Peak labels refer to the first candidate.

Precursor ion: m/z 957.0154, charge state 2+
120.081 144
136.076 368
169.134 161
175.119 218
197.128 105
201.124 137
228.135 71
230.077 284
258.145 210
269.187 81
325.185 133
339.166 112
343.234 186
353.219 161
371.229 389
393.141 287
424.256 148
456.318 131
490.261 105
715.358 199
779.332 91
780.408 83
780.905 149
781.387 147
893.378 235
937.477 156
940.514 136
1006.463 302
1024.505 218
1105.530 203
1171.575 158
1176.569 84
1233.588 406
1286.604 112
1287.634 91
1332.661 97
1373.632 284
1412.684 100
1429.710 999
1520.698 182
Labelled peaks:
169.134 → PV-CO internal
197.128 → PV internal
201.124 → b2
228.135 → IN internal
230.077 → DN internal
258.145 → y3-NH3
325.185 → PVGA internal
343.234 → a4
353.219 → b4-H2O
371.229 → b4
424.256 → PVGAV internal
490.261 → y5
715.358 → y15++
779.332 → y8
893.378 → y9
1006.463 → y10
1105.530 → y11
1176.569 → y12
1233.588 → y13
1332.661 → y14
1412.684 → y15-NH3
1429.710 → y15
Possible identities:
1. ISLGLPVGAVINCADNTGAK, confident, 98%
Formula: C82H141N23O27S | Calculated monoisotopic mass: 1912.0088 Da | Matched intensity: 61% | Backbone bonds with an ion: 11 of 19 | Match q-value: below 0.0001 | Protein match: Large ribosomal subunit protein uL14 (RPL23, P62829) | Location: 16-35 | Species: Homo sapiens | Residues the ladder does not order: I1-S2, L3-G4, C13-D15, N16-K20

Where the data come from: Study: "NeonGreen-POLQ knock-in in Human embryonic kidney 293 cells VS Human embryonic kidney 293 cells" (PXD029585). The biological material was derived from Homo sapiens. The proteins underwent trypsin digestion. MS/MS on Orbitrap Exploris 480, fragmentation by HCD.